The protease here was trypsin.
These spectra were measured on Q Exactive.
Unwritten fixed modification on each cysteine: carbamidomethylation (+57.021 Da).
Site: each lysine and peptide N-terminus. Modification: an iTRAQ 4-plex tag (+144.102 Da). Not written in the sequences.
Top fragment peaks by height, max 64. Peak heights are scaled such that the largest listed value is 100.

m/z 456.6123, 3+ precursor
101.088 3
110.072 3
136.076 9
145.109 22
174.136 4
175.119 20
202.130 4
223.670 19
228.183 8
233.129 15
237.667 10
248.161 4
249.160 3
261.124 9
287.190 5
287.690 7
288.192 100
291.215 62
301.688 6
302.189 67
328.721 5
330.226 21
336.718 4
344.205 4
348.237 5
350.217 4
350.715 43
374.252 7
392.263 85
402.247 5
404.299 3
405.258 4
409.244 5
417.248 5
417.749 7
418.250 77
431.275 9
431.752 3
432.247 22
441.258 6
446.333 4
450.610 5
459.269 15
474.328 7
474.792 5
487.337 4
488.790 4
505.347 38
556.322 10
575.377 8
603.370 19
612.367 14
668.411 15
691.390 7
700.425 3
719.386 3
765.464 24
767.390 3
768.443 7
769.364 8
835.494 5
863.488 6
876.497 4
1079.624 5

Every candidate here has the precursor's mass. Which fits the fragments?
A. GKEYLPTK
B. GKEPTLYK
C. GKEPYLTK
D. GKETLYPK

C, sequence GKEPYLTK. Matching b and y ions: 9 for A, 10 for B, 15 for C and 7 for D.

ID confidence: almost certain
Matched peaks: 136.076 (Y immonium), 145.109 (tag ion), 174.136 (a1), 202.130 (b1), 233.129 (int(PY-CO)), 237.667 (b2++), 261.124 (int(PY)), 291.215 (y1), 302.189 (b3++), 350.715 (b4++), 374.252 (y2-H2O), 392.263 (y2), 402.247 (int(KE)), 432.247 (b5++), 446.333 (a2), 450.610 (p-H2O+++), 474.328 (b2), 487.337 (y3-H2O), 488.790 (b6++), 505.347 (y3), 575.377 (a3), 603.370 (b3), 668.411 (y4), 700.425 (b4), 765.464 (y5), 835.494 (a5), 863.488 (b5), 876.497 (y6-H2O)